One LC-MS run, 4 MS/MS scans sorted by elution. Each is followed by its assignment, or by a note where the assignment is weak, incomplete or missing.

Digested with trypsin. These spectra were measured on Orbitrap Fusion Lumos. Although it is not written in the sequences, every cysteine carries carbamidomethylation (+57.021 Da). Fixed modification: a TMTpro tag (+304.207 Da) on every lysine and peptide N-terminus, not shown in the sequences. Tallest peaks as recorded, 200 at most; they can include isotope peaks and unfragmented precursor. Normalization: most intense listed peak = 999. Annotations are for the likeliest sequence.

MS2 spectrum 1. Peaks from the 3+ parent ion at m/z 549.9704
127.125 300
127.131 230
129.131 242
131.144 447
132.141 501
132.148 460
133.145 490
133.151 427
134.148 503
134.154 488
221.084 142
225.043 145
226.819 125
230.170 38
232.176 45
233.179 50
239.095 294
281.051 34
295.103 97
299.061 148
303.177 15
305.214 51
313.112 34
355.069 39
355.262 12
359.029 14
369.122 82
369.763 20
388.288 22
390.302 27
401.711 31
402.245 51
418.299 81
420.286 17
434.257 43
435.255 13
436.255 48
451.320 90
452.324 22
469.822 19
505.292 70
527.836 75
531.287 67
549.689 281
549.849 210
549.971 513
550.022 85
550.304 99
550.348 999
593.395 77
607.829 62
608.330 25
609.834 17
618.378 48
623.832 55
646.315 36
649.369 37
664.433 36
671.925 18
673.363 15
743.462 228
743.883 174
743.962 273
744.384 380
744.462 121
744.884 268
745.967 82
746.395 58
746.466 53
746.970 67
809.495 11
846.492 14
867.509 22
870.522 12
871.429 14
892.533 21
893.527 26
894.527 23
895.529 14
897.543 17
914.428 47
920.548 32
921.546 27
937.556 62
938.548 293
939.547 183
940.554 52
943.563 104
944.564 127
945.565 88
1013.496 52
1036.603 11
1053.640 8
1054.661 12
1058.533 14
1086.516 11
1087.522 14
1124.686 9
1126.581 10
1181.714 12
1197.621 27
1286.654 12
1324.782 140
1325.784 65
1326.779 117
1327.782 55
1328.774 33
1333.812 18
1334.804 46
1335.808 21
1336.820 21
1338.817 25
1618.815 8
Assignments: 303.177 -> y3 | 402.245 -> y4 | 531.287 -> y5 | 646.315 -> y6 | 401.711 -> y7^2 | 607.829 -> y11^2 | 434.257 -> b1 | 505.292 -> b2 | 618.378 -> b3 | 846.492 -> b5 | 623.832 -> b8^2 | 673.363 -> b9^2 | 914.428 -> y8-NH3 | 1013.496 -> y9-NH3 | 1126.581 -> y10-NH3 | 1197.621 -> y11-NH3 | 549.971 -> precursor^3 | 305.214 -> intact tag | 127.125 -> reporter ion | 127.131 -> reporter ion | 129.131 -> reporter ion | 131.144 -> reporter ion | 132.141 -> reporter ion | 132.148 -> reporter ion | 133.145 -> reporter ion | 133.151 -> reporter ion | 134.148 -> reporter ion | 134.154 -> reporter ion | 550.304 -> precursor^3 iso1 | 608.330 -> y11^2 iso1
Interpretation: EAIVERDEVGAR
Conf.: probable, 90%
Next best: nothing close
PTMs: only the fixed ones

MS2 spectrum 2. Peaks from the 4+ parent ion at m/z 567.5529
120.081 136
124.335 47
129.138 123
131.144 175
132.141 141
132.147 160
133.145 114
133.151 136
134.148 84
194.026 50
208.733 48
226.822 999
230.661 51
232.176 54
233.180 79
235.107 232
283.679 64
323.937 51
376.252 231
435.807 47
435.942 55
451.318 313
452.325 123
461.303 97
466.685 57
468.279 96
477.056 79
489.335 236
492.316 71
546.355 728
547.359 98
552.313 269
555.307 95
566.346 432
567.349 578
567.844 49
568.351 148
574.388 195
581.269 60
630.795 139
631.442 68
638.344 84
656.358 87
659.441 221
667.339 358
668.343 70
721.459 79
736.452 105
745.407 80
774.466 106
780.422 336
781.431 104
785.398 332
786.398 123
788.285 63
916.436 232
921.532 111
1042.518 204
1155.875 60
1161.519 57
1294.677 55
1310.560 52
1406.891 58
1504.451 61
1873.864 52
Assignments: 451.318 -> y1 | 283.679 -> y2^2 | 736.452 -> y4 | 468.279 -> b1 | 555.307 -> b2 | 656.358 -> b3 | 785.398 -> b4 | 916.436 -> b5 | 1161.519 -> b7 | 638.344 -> b3-H2O | 129.138 -> reporter ion | 131.144 -> reporter ion | 132.141 -> reporter ion | 132.147 -> reporter ion | 133.145 -> reporter ion | 133.151 -> reporter ion | 134.148 -> reporter ion | 452.325 -> y1 iso1 | 786.398 -> b4 iso1
Interpretation: YSTEMMNVISAGLDK
Conf.: confident, 99%
Next best: nothing close
PTMs: only the fixed ones

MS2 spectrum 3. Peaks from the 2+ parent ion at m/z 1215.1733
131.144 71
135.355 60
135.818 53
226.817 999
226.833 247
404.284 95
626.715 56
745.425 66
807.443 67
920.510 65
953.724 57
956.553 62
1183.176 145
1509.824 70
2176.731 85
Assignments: 956.553 -> y8 | 1509.824 -> y13 | 404.284 -> b1 | 807.443 -> b5 | 920.510 -> b6 | 1183.176 -> precursor-CH4SO^2 | 131.144 -> reporter ion
Interpretation: VM[+15.9949]GQALPELVDQVVEVVQR
Conf.: possible, 60%
Next best: nothing close

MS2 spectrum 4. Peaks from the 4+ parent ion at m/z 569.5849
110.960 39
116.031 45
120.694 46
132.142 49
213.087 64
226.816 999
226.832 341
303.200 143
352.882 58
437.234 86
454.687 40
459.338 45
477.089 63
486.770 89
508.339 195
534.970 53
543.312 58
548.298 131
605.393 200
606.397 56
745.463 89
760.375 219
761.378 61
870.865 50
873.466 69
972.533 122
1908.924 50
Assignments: 508.339 -> y2 | 605.393 -> y3 | 303.200 -> y3^2 | 548.298 -> b2 | 760.375 -> b4 | 873.466 -> b5 | 972.533 -> b6 | 132.142 -> reporter ion | 606.397 -> y3 iso1 | 761.378 -> b4 iso1
Interpretation: ENPDLVLLDIMLPGK
Conf.: probable, 90%
Next best: nothing close
PTMs: only the fixed ones